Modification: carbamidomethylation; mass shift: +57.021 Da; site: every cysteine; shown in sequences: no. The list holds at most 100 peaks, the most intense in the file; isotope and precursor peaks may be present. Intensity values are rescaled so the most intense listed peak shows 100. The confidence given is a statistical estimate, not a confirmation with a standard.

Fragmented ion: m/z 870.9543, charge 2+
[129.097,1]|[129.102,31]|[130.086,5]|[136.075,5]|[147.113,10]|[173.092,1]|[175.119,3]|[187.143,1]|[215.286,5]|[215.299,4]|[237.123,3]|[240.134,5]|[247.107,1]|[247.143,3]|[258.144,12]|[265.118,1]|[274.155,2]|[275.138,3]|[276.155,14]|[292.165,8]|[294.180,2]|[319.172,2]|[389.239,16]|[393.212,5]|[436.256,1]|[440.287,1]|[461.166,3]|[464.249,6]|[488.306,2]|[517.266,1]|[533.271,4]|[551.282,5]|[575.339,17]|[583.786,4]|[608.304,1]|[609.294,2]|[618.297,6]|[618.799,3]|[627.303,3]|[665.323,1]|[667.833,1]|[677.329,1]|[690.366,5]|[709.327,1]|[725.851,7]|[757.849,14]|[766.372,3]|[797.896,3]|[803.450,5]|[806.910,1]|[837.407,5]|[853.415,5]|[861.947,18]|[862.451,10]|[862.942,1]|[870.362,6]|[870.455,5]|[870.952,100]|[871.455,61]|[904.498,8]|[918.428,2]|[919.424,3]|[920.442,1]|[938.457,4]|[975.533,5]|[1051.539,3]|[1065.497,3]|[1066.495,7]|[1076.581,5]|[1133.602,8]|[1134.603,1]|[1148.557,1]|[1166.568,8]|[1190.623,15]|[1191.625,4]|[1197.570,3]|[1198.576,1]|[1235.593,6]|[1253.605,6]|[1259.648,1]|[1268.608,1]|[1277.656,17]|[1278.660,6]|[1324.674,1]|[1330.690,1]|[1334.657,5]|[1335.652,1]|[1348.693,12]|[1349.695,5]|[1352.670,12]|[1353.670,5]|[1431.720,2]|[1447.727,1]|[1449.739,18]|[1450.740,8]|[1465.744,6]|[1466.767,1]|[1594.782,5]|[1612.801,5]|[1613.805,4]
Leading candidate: KYTASGGTATLDSVIEK, probability 99%
Modifications: none
Chemical formula: C75H125N19O28
Monoisotopic mass: 1739.8941 Da
Cleavages seen: 16 of 16
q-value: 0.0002
Precursor neutral mass: 1739.894 Da
Residues the ladder does not order: none
Peak assignments: 129.102 -> y1-H2O | 130.086 -> y1-NH3 | 136.075 -> Y immonium | 147.113 -> y1 | 173.092 -> TA internal | 237.123 -> YT-CO internal | 247.107 -> YT-H2O internal | 258.144 -> y2-H2O | 265.118 -> YT internal | 274.155 -> b2-H2O | 275.138 -> b2-NH3 | 276.155 -> y2 | 292.165 -> b2 | 389.239 -> y3 | 393.212 -> b3 | 436.256 -> a4 | 464.249 -> b4 | 488.306 -> y4 | 517.266 -> b11-H2O^2 | 533.271 -> b5-H2O | 551.282 -> b5 | 575.339 -> y5 | 583.786 -> b12^2 | 608.304 -> b6 | 618.297 -> b13-H2O^2 | 618.799 -> b13-H2O^2 13C | 627.303 -> b13^2 | 665.323 -> b7 | 667.833 -> b14-H2O^2 | 690.366 -> y6 | 766.372 -> b8 | 797.896 -> b16^2 | 803.450 -> y7 | 806.910 -> y16^2 | 837.407 -> b9 | 861.947 -> precursor-H2O^2 | 862.451 -> precursor-H2O^2 13C | 870.952 -> precursor^2 | 871.455 -> precursor^2 13C | 904.498 -> y8 | 920.442 -> b10-H2O | 938.457 -> b10 | 975.533 -> y9 | 1051.539 -> b11 | 1076.581 -> y10 | 1133.602 -> y11 | 1134.603 -> y11 13C | 1148.557 -> b12-H2O | 1166.568 -> b12 | 1190.623 -> y12 | 1191.625 -> y12 13C | 1235.593 -> b13-H2O | 1253.605 -> b13 | 1259.648 -> y13-H2O | 1277.656 -> y13 | 1278.660 -> y13 13C | 1324.674 -> a14 | 1330.690 -> y14-H2O | 1334.657 -> b14-H2O | 1335.652 -> b14-H2O 13C | 1348.693 -> y14 | 1349.695 -> y14 13C | 1352.670 -> b14 | 1353.670 -> b14 13C | 1431.720 -> y15-H2O | 1447.727 -> b15-H2O | 1449.739 -> y15 | 1450.740 -> y15 13C | 1465.744 -> b15 | 1594.782 -> b16 | 1612.801 -> y16 | 1613.805 -> y16 13C

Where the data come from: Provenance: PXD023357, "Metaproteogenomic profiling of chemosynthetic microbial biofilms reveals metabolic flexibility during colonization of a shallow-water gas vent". Sample details: organism: microbial mat metagenome (Epsilon- and Gammaproteobacteria); material: filamentous microbial biofilm; setting: shallow-water marine gas vent, about 3 m depth; extract: total protein, Laemmli buffer and urea, in-gel trypsin digest; method: label-free nanoLC-MS/MS, C18, Q Exactive HF, data-dependent acquisition. Protein digestion was performed with trypsin.